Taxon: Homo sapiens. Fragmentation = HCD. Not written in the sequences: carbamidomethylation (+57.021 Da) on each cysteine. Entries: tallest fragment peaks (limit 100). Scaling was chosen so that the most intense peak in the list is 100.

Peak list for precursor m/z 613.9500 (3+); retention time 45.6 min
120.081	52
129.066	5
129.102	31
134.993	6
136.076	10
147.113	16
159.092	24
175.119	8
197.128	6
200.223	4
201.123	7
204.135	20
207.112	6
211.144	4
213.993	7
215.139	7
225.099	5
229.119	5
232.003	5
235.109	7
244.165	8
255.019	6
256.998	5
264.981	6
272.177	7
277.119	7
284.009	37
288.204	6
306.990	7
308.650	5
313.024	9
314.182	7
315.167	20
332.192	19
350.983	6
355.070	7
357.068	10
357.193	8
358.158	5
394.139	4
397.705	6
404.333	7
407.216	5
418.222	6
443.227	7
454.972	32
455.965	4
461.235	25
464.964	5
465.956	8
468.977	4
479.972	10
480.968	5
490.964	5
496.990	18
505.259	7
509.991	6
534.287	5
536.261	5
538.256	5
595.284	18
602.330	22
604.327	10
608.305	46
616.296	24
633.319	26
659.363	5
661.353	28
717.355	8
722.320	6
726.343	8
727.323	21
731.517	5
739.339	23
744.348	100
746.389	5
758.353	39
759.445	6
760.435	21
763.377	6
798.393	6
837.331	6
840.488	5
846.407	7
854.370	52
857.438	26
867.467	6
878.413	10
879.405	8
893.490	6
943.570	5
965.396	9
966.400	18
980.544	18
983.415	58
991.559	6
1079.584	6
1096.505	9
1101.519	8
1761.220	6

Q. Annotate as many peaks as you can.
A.
* 120.081 = immonium F
* 129.102 = y1-H2O
* 147.113 = y1
* 201.123 = internal-EV-CO
* 204.135 = y2
* 229.119 = internal-EV
* 277.119 = internal-FE
* 308.650 = b6^2
* 314.182 = y3-H2O
* 315.167 = y3-NH3
* 332.192 = y3
* 358.158 = internal-IED
* 443.227 = y4-H2O
* 461.235 = y4
* 608.305 = y5
* 616.296 = b6
* 722.320 = y6-NH3
* 726.343 = b7-H2O
* 727.323 = b7-NH3
* 739.339 = y6
* 744.348 = b7
* 854.370 = y7
* 857.438 = b8
* 965.396 = y8-H2O
* 966.400 = y8-NH3
* 983.415 = y8
* 1096.505 = y9
* 1101.519 = b10

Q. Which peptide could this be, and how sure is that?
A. KEVSGDQIEDMFEQGK - 0.99

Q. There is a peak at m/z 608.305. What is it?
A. At m/z 608.305 the ion is y5, which denotes the last 5 residues (FEQGK), charge 1+.

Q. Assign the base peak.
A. mz=744.348; ion=b7; description=the first 7 residues (KEVSGDQ), charge 1+

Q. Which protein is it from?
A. Syntaxin-11 (STX11, O75558), residues 170 to 185.

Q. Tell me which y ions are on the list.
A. y1, y2, y3, y4, y5, y6, y7, y8 and y9.